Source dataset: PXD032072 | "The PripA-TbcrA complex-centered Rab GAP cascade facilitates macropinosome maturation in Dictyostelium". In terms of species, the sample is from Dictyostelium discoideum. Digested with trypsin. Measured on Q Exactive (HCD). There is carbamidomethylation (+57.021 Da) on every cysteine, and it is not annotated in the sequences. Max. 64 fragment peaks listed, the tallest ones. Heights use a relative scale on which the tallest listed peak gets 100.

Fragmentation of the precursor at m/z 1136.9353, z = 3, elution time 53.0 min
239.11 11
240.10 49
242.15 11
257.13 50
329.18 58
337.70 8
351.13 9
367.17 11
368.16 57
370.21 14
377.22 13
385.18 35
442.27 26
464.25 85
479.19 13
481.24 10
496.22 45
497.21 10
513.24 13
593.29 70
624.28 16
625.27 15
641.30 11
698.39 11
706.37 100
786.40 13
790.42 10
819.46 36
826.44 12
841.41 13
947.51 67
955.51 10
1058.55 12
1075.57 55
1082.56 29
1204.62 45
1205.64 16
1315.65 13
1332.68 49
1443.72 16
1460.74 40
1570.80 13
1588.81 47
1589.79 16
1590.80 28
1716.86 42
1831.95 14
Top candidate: SLQIQQQQQQQQLLQQQQQ(deam)QQILESTTR
Conf.: very likely
Elemental formula: C141H238N46O52
Calculated monoisotopic mass: 3407.7393 Da
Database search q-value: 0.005
Protein: PH domain-containing protein DDB_G0275795 (DDB_G0275795, Q1ZXL0)
Residues: 85-112
Taxon: Dictyostelium discoideum
Order not shown by the fragments: S1-Q3, Q10-L14, T26-R28
Assigned peaks: 377.22 = y3, 464.25 = y4, 593.29 = y5, 706.37 = y6, 819.46 = y7, 947.51 = y8, 1075.57 = y9, 1204.62 = y10, 1332.68 = y11, 1460.74 = y12, 1588.81 = y13, 1716.86 = y14, 329.18 = b3, 442.27 = b4, 698.39 = b6, 826.44 = b7, 1082.56 = b9, 1058.55 = y9-NH3, 1315.65 = y11-NH3, 1443.72 = y12-NH3, 1570.80 = y13-H2O, 786.40 = y13-NH3++, 242.15 = internal LQ, 257.13 = internal QQ, 370.21 = internal QIQ, 385.18 = internal QQQ, 513.24 = internal QQQQ